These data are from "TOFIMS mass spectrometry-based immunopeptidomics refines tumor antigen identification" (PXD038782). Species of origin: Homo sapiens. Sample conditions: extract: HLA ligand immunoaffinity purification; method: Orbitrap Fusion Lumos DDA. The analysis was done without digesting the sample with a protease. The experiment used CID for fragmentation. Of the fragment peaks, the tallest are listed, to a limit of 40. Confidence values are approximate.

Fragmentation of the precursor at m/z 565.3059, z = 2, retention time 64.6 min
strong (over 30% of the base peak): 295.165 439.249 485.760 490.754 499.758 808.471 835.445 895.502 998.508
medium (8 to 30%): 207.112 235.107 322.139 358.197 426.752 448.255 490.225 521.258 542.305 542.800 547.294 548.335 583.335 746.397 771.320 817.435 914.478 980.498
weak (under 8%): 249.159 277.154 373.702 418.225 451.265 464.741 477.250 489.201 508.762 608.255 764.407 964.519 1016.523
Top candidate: AYSPRFLYI
Probability correct: 99%
Mods: none
Elemental formula: C56H80N12O13
Calculated monoisotopic mass: 1128.5968 Da
Precursor mass error: +0.4 ppm
Explained intensity: 72%
Bonds covered: 4 of 8
From protein: Methylcrotonoyl-CoA carboxylase beta chain, mitochondrial (MCCC2, Q9HCC0)
Organism: Homo sapiens
Peak annotations:
a2	207.112
b2	235.107
y2-H2O	277.154
y2	295.165
b3	322.139
b7++	418.225
y7-H2O++	439.249
y7++	448.255
b8-H2O++	490.754
b8++	499.758
y6	808.471
b7-H2O	817.435
b7	835.445
y7	895.502
b8-H2O	980.498
b8	998.508
Probably mixed in: EYTDVYPEI/2 at m/z 564.76, with y3 358.197, y4 521.258, b5 608.255, b6 771.320